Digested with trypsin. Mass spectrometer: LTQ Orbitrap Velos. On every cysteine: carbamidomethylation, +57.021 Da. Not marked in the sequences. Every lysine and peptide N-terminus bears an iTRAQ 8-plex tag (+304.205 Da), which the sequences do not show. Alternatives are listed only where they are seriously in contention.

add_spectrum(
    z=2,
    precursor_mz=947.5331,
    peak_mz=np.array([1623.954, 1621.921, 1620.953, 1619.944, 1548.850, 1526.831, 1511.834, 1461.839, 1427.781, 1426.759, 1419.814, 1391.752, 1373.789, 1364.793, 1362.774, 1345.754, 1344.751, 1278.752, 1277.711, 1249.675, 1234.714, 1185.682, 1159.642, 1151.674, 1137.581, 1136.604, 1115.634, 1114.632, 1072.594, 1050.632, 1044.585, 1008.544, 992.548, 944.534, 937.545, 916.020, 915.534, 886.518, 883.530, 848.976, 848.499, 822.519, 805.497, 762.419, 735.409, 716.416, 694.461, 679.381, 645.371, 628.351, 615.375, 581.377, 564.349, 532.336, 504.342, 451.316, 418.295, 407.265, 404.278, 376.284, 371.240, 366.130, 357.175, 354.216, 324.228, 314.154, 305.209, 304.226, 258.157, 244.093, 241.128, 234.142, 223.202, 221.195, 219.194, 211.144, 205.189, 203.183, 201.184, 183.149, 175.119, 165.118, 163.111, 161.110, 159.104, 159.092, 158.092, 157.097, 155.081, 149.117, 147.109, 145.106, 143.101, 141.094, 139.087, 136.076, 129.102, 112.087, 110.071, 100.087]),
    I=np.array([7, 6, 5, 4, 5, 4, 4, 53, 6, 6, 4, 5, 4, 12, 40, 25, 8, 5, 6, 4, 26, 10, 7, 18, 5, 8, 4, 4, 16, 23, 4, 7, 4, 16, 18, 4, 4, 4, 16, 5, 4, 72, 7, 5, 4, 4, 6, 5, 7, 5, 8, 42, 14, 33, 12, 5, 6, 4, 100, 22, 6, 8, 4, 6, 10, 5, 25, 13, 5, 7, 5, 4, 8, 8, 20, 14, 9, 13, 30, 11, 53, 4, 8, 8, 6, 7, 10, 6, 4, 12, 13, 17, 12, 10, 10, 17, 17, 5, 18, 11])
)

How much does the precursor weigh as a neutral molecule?
(m/z − 1.00728) × 2 = 1893.052 Da.

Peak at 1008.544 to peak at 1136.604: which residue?
Measured gap 128.060 versus residue mass 128.059: a match to glutamine (Q).

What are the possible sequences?
VQM[Oxidation]TLDQLPLLM[Oxidation]R
Match probability: 99%
Could also be: n/a

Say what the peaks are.
112.09	imm R-NH3
158.09	y1-NH3
175.12	y1
258.16	y2-CH4SO
324.23	internal LPL
357.18	internal LDQ
371.24	y3-CH4SO
376.28	a1
404.28	b1
504.34	a2
532.34	b2
581.38	y5-CH4SO
615.38	b3-CH4SO
628.35	y5-NH3
645.37	y5
679.38	b3
694.46	y6-CH4SO
762.42	b4-H2O
822.52	y7-CH4SO
886.52	y7
937.55	y8-CH4SO
944.53	b6-CH4SO
1008.54	b6
1050.63	y9-CH4SO
1072.59	b7-CH4SO
1114.63	y9
1115.63	y9 iso1
1136.60	b7
1151.67	y10-CH4SO
1185.68	b8-CH4SO
1249.68	b8

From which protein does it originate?
Transmembrane 9 superfamily member (RabX1, B7G0A0), residues 108 to 120.

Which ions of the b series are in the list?
b1, b2, b3, b6, b7 and b8.